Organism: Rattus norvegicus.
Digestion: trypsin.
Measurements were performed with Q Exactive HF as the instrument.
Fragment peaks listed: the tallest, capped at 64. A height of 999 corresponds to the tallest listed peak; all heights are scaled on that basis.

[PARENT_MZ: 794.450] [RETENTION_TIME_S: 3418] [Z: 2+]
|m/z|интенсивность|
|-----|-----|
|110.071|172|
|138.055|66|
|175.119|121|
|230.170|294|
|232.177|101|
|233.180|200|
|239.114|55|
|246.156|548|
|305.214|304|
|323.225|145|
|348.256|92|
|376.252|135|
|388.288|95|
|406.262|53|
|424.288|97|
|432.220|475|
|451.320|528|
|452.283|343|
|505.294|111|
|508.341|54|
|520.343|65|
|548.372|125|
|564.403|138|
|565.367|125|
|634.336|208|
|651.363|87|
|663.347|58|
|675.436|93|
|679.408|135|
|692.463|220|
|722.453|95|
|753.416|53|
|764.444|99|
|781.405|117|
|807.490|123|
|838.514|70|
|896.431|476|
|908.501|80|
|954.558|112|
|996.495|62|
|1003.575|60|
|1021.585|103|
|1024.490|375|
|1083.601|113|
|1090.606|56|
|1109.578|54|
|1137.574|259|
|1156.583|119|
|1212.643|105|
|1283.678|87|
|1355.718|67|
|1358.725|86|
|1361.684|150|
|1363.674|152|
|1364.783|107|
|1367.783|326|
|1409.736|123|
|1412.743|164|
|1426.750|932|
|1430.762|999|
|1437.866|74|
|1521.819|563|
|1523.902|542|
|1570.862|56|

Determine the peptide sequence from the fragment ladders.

The uncharged mass of the precursor at m/z 794.450 (2+) is 1586.885 Da.

y series, C-terminal end first, starting from the mass of water plus a proton (19.018):
y1 451.320: +432.302 = K(+304.21)
y2 564.403: +113.083 = L/I
y3 692.463: +128.060 = Q
y4 807.490: +115.027 = D
y5 954.558: +147.068 = F
y6 1083.601: +129.043 = E
y7 1212.643: +129.042 = E
Delta mass, final y ion to intact peptide (MH+): 375.25 = A with the terminal +304.21

b fragments, read from the N-terminus, starting with one proton (1.007):
b1 376.252: +375.245 = A with the terminal +304.21
b2 505.294: +129.042 = E
b3 634.336: +129.042 = E
b4 781.405: +147.069 = F
b5 896.431: +115.026 = D
b6 1024.490: +128.059 = Q
b7 1137.574: +113.084 = L/I
From: last b ion; to: whole peptide (MH+ - H2O); difference: 432.31 = K(+304.21)

Match = [TMTpro]-AEEFDQIK[TMTpro], mass (calc.) = 1586.880 Da. Caveat: nothing in these steps tells L from I.

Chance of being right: 99%
Peak annotations:
- tag ion, 305.214
- a(1), 348.256
- b(1), 376.252
- y(1), 451.320
- b(2), 505.294
- y(2), 564.403
- b(3), 634.336
- y(3)-NH3, 675.436
- y(3), 692.463
- b(4), 781.405
- y(4), 807.490
- b(5), 896.431
- y(5), 954.558
- a(6), 996.495
- b(6), 1024.490
- y(6), 1083.601
- a(7), 1109.578
- b(7), 1137.574
- y(7), 1212.643